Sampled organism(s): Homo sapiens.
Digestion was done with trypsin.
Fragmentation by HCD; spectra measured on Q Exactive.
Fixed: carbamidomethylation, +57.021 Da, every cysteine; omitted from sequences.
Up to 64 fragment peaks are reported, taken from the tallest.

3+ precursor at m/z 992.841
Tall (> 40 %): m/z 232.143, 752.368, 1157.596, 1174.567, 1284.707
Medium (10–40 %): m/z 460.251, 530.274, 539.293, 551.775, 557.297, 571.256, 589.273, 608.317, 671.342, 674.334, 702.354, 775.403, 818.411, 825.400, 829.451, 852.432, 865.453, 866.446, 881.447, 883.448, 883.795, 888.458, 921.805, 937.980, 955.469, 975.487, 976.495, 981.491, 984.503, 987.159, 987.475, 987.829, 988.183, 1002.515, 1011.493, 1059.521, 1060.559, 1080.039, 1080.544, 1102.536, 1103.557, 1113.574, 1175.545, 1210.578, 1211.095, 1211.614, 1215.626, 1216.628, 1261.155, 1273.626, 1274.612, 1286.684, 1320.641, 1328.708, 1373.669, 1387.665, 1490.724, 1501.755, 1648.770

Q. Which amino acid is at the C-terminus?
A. Arginine (R).

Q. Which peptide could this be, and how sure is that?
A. VDDKVNFHFILFNNVDGHLYELDGR - 99%

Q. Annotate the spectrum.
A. 232.143 is y2 | 460.251 is y4 | 530.274 is y9²⁺ | 539.293 is b5-H2O | 551.775 is b9²⁺ | 557.297 is b5 | 608.317 is b10²⁺ | 671.342 is b6 | 752.368 is y6 | 818.411 is b7 | 852.432 is b14²⁺ | 865.453 is y7 | 881.447 is y15²⁺ | 937.980 is y16²⁺ | 955.469 is b8 | 984.503 is y8-H2O | 987.159 is p-NH3³⁺ | 1002.515 is y8 | 1011.493 is y17²⁺ | 1059.521 is y9 | 1080.039 is y18²⁺ | 1080.544 is y18²⁺ iso1 | 1102.536 is b9 | 1174.567 is y10 | 1210.578 is y20²⁺ | 1215.626 is b10 | 1216.628 is b10 iso1 | 1273.626 is y11 | 1328.708 is b11 | 1387.665 is y12 | 1648.770 is y14